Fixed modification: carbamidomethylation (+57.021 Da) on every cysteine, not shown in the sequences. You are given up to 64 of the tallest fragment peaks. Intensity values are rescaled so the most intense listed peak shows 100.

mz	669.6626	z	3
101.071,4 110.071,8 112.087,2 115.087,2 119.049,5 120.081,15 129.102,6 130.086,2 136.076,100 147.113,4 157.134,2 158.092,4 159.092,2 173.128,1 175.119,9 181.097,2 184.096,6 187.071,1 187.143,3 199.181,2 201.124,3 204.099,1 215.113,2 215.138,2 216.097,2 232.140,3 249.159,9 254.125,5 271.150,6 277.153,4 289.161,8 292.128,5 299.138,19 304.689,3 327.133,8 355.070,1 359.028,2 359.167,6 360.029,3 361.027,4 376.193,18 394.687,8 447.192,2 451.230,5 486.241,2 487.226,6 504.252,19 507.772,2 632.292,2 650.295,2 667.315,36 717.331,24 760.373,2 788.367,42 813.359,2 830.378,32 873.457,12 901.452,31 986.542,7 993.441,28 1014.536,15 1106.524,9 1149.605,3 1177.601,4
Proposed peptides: {"NRPSFDAILYYYQSGGR": 0.99}
PTMs: none | Elemental formula: C91H131N25O27 | Calculated monoisotopic mass: 2005.9646 Da | Backbone bonds with an ion: 12 of 16 | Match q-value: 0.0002
Marked peaks: 175.12 is y1; 232.14 is y2; 289.16 is y3; 376.19 is y4; 504.25 is y5; 667.32 is y6; 830.38 is y7; 993.44 is y8; 1106.52 is y9; 271.15 is b2; 717.33 is b6; 359.17 is b6^2; 788.37 is b7; 394.69 is b7^2; 901.45 is b8; 451.23 is b8^2; 1014.54 is b9; 507.77 is b9^2; 1177.60 is b10; 158.09 is y1-NH3; 215.11 is y2-NH3; 486.24 is y5-H2O; 487.23 is y5-NH3; 813.36 is y7-NH3; 254.13 is b2-NH3; 760.37 is a7; 873.46 is a8; 986.54 is a9; 1149.61 is a10; 187.07 is internal DA; 216.10 is internal QS; 249.16 is internal LY-CO; 277.15 is internal LY; 292.13 is internal YQ; 299.14 is internal YY-CO; 327.13 is internal YY; 101.07 is immonium Q; 112.09 is immonium R-NH3; 120.08 is immonium F; 136.08 is immonium Y

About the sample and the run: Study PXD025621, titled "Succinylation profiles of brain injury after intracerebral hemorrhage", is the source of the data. Source organism: Mus musculus. The sample: strain: C57BL/6; material: brain tissue; treatment: sham (saline injection); time: 3 days after surgery; extract: succinyllysine-enriched peptides. Digested with trypsin. Spectra were recorded on Q Exactive HF using HCD fragmentation.